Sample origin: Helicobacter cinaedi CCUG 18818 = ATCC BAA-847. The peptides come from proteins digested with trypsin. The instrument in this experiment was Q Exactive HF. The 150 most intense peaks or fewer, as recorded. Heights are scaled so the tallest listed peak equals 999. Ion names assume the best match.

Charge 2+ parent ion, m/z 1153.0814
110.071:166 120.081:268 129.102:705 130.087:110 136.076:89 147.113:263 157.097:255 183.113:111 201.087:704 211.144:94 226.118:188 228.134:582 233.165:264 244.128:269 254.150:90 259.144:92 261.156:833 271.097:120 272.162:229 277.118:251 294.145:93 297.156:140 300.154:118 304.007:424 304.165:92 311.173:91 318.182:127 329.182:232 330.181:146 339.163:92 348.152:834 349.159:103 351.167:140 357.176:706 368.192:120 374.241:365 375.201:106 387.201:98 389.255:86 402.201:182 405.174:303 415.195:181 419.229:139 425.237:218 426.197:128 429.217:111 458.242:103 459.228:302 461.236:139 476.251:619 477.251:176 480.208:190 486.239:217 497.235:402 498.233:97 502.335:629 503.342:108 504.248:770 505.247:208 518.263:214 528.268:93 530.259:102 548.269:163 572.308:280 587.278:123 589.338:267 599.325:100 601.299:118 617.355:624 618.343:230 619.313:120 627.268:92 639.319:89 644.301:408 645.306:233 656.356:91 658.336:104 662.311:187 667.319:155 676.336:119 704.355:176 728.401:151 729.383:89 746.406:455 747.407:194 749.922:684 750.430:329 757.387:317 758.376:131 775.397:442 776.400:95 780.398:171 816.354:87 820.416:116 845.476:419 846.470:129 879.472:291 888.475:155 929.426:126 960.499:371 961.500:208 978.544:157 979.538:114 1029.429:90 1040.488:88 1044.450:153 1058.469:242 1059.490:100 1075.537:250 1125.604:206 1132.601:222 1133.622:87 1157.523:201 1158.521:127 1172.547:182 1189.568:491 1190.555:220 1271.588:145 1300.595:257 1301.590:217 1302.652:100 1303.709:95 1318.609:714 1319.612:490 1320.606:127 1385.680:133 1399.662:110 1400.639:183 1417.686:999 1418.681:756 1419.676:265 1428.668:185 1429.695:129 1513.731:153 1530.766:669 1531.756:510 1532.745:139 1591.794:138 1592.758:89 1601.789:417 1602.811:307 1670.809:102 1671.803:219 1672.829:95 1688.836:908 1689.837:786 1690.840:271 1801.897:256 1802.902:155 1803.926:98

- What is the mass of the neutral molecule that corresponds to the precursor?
  Take the m/z, subtract 1.00728, multiply what remains by 2, and you get 2304.148 Da.

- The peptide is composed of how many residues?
  The peptide is 21 residues long.

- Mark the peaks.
  147.113: y1 +K
261.156: y2 +N
374.241: y3 +I
502.335: y4 +K
617.355: y5 +D
746.406: y6 +E
845.476: y7 +V
960.499: y8 +D
1075.537: y9 +D
1189.568: y10 +N
1318.609: y11 +E
1417.686: y12 +V
1530.766: y13 +I
1601.789: y14 +A
1688.836: y15 +S
1801.897: y16 +I
157.097: b2 +GV
228.134: b3 +A
357.176: b4 +E
504.248: b5 +F
704.355: b7 +IS
775.397: b8 +A
888.475: b9 +I
130.087: y1-NH3
244.128: y2-NH3
728.401: y6-H2O
729.383: y6-NH3
1172.547: y10-NH3
1300.595: y11-H2O
1399.662: y12-H2O
1400.639: y12-NH3
1513.731: y13-NH3
339.163: b4-H2O
486.239: b5-H2O
599.325: b6-H2O
757.387: b8-H2O
1670.809: b16-H2O
129.102: a2
329.182: a4
476.251: a5
747.407: a8
201.087: int AE
254.150: int ISA-H2O
272.162: int ISA
277.118: int EF
300.154: int VAE
348.152: int AEF
419.229: int FISA
461.236: int AEFI
120.081: imm(F)
349.159: int AEF isotope
477.251: a5 isotope
503.342: y4 isotope
505.247: b5 isotope
776.400: b8 isotope
961.500: y8 isotope
1301.590: y11-H2O isotope
1319.612: y11 isotope
1320.606: y11 2nd isotope
1418.681: y12 isotope
1419.676: y12 2nd isotope
1689.837: y15 isotope
1690.840: y15 2nd isotope
1802.902: y16 isotope

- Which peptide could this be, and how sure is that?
  GVAEFISAIVENDDVEDKINK [0.99]

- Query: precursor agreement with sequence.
  The calculated m/z is 1153.0815, so the error is -0.1 ppm.

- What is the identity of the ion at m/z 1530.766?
  It is y13 at m/z 1530.766: the last 13 residues (IVENDDVEDKINK), charge 1+.